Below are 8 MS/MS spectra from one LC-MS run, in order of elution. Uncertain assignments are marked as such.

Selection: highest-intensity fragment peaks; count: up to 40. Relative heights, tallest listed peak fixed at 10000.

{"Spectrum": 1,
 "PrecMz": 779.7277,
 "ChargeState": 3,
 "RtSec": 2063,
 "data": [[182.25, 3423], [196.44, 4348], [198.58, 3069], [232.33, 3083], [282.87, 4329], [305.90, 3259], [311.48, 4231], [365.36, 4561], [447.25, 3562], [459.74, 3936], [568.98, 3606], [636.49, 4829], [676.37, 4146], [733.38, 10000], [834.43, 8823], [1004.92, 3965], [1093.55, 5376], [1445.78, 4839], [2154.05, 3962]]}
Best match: ASSGSAMATKPGVVSTATGGATGSGVK
Confidence: about even
Precursor neutral mass: 2336.161 Da
Peak assignments: {"447.25": "y(5)", "676.37": "y(8)", "733.38": "y(9)", "834.43": "y(10)", "1093.55": "y(13)", "1445.78": "y(17)"}

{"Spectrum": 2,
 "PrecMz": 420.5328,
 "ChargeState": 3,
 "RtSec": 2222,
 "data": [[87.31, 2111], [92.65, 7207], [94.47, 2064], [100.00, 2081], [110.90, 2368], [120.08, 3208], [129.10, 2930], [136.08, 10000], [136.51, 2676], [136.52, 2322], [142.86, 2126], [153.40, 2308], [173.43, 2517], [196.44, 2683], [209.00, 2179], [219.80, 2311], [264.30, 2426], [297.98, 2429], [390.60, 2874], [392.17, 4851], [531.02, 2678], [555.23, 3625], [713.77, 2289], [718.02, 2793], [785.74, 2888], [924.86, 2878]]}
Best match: KYNESFVGC[+57.0215]R
Confidence: about even
Precursor neutral mass: 1258.577 Da
Peak assignments: {"120.08": "F immonium", "136.08": "Y immonium", "392.17": "y(3)"}

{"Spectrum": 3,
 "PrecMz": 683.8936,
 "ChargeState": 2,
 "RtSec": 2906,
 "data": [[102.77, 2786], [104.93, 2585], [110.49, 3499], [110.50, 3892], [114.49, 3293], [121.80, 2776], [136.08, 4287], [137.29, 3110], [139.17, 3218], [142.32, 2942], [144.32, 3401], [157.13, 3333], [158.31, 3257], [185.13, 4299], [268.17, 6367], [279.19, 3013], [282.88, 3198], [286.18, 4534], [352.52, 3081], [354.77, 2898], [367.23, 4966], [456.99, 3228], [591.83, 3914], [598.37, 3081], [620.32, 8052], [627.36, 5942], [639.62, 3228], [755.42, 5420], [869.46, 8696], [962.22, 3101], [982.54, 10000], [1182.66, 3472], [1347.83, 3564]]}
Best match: ALTVLNQHLTTR
Confidence: almost certain
Mods: none; Molecular formula: C59H103N19O18; Matched intensity: 45%; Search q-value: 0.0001; Precursor neutral mass: 1365.773 Da; Order not shown by the fragments: A1-L2, H8-R12
Peak assignments: {"157.13": "a(2)", "185.13": "b(2)", "268.17": "b(3)-H2O", "286.18": "b(3)", "367.23": "b(4)-H2O", "591.83": "y(10) 2+", "627.36": "y(5)", "755.42": "y(6)", "869.46": "y(7)", "982.54": "y(8)", "1182.66": "y(10)"}

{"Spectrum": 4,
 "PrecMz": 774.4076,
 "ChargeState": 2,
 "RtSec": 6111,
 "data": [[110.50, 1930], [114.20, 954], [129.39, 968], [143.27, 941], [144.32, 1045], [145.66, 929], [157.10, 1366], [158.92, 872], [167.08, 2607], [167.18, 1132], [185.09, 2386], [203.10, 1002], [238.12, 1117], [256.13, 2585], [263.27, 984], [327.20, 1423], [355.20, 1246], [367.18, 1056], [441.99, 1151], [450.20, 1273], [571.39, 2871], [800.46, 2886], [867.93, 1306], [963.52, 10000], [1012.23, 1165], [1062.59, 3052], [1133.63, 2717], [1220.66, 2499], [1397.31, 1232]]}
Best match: ETPSAVYNDIGLLR
Confidence: highly likely
Mods: none; Molecular formula: C68H110N18O23; Matched intensity: 66%; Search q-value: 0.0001; Precursor neutral mass: 1546.801 Da; Order not shown by the fragments: E1-P3, N8-D9, I10-R14
Peak assignments: {"157.10": "int(PS-CO)", "167.08": "int(PS-H2O)", "185.09": "int(PS)", "203.10": "a(2)", "238.12": "int(PSA-H2O)", "256.13": "int(PSA)", "355.20": "int(PSAV)", "571.39": "y(5)", "800.46": "y(7)", "963.52": "y(8)", "1062.59": "y(9)", "1133.63": "y(10)", "1220.66": "y(11)"}

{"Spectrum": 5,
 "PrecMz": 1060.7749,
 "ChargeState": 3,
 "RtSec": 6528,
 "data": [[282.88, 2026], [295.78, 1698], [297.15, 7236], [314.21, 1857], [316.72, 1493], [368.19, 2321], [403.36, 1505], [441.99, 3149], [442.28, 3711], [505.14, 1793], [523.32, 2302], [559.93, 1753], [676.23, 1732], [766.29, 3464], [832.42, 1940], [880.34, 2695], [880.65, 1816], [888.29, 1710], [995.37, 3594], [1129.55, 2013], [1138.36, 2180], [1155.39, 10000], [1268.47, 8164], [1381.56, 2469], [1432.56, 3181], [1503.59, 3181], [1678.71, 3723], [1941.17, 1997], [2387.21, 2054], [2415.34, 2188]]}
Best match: SILPDGEEC[+57.0215]EAAC[+57.0215]APAQLIC[+57.0215]DNGC[+57.0215]C[+57.0215]VDR
Confidence: highly likely
Mods: carbamidomethylation on C9, carbamidomethylation on C13, carbamidomethylation on C20, carbamidomethylation on C24 and carbamidomethylation on C25; Molecular formula: C125H202N38O49S5; Matched intensity: 59%; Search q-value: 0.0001; Precursor neutral mass: 3179.303 Da; Order not shown by the fragments: S1-L3, P4-C13, P15-Q17, G23-R28
Peak assignments: {"297.15": "int(PAQ)", "314.21": "b(3)", "368.19": "int(APAQ)", "523.32": "int(PAQLI)", "766.29": "y(6)", "880.34": "y(7)", "995.37": "y(8)", "1138.36": "y(9)-NH3", "1155.39": "y(9)", "1268.47": "y(10)", "1381.56": "y(11)", "1432.56": "b(13)", "1503.59": "b(14)"}

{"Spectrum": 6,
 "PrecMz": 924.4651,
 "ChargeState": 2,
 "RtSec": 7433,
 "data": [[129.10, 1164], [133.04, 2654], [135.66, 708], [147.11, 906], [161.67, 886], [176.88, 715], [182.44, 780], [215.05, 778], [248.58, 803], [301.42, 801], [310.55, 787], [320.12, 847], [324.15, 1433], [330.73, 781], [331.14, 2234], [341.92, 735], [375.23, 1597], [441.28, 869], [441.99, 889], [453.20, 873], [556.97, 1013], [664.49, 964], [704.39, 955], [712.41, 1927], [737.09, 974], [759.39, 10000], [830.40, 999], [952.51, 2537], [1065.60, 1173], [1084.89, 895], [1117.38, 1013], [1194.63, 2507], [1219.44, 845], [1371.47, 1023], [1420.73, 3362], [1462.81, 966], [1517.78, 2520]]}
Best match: IGC[+57.0215]PPEEITFLTDVTR
Confidence: highly likely
Mods: carbamidomethylation on C3; Molecular formula: C81H130N20O27S; Matched intensity: 60%; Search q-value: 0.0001; Precursor neutral mass: 1846.916 Da; Order not shown by the fragments: I1-C3, P5-E6, T9-F10, L11-D13, V14-R16
Peak assignments: {"133.04": "C(cam) immonium", "324.15": "int(PPE)", "331.14": "b(3)", "375.23": "y(3)", "453.20": "int(PPEE)", "704.39": "y(6)", "759.39": "y(13) 2+", "830.40": "y(14)-H2O 2+", "952.51": "y(8)", "1065.60": "y(9)", "1194.63": "y(10)", "1420.73": "y(12)", "1517.78": "y(13)"}

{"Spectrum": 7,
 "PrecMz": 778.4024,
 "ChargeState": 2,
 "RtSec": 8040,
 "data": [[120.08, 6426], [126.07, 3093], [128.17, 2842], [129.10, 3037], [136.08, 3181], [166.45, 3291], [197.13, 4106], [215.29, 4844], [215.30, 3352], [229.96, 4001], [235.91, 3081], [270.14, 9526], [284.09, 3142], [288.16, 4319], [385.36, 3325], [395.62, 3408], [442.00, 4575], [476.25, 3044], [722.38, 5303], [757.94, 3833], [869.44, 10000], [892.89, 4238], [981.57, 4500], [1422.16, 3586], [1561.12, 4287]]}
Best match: SSLANTIFGEELFK
Confidence: about even
Precursor neutral mass: 1554.790 Da
Peak assignments: {"120.08": "F immonium", "129.10": "y(1)-H2O", "270.14": "b(3)-H2O", "288.16": "b(3)", "476.25": "int(NTIF)", "722.38": "y(6)", "869.44": "y(7)"}

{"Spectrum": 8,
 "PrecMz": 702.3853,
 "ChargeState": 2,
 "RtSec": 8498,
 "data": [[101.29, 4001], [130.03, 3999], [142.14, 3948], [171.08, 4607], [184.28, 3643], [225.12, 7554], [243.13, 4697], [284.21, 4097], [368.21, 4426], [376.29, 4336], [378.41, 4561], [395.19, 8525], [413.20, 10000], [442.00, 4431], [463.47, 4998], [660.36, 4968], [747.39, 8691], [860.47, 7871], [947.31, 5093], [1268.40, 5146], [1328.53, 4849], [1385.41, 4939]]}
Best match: [+42.0106]-SLTSILSAEAIEK
Confidence: highly likely
Mods: acetylation on the N-terminus; Molecular formula: C61H106N14O23; Matched intensity: 37%; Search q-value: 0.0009; Precursor neutral mass: 1402.756 Da; Order not shown by the fragments: S1-L2, T3-I5, A8-K13
Peak assignments: {"225.12": "b(2)-H2O", "243.13": "b(2)", "413.20": "b(4)-H2O", "660.36": "y(6)", "747.39": "y(7)", "860.47": "y(8)"}

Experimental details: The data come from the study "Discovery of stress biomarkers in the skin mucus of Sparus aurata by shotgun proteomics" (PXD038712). The sample comes from Sparus aurata. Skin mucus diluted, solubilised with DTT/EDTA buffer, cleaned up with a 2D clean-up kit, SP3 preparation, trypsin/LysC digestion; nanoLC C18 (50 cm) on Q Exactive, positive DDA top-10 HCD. Proteins were cut into peptides with trypsin. These spectra were measured on Q Exactive.